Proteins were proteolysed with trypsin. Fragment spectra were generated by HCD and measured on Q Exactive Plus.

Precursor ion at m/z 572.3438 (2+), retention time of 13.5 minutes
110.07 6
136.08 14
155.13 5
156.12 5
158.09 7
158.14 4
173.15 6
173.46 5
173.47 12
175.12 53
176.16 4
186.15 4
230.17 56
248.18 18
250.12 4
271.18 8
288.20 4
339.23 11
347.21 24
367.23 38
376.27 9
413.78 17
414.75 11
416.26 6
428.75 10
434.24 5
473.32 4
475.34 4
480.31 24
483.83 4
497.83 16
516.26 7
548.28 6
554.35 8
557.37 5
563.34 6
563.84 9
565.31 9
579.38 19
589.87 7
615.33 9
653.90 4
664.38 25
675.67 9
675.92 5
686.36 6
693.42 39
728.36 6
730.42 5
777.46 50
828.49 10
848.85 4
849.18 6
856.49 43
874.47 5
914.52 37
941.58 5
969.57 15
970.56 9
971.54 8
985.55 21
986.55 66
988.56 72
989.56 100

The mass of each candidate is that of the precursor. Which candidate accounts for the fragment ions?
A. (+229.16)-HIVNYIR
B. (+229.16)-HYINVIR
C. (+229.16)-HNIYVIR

A fits best.

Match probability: 99%
Fragment ions: 230.17: intact tag, 175.12: y1, 777.46: y6, 856.49: b5, 693.42: b4, 367.23: b1, 664.38: y5, 347.21: b4++, 480.31: b2, 579.38: b3, 969.57: b6, 136.08: imm. Y, 339.23: a1, 828.49: a5, 428.75: b5++, 565.31: y4, 271.18: y2-NH3, 158.09: y1-NH3, 548.28: y4-NH3, 110.07: imm. H, 563.34: p-H2O++, 434.24: y3-NH3, 941.58: a6, 288.20: y2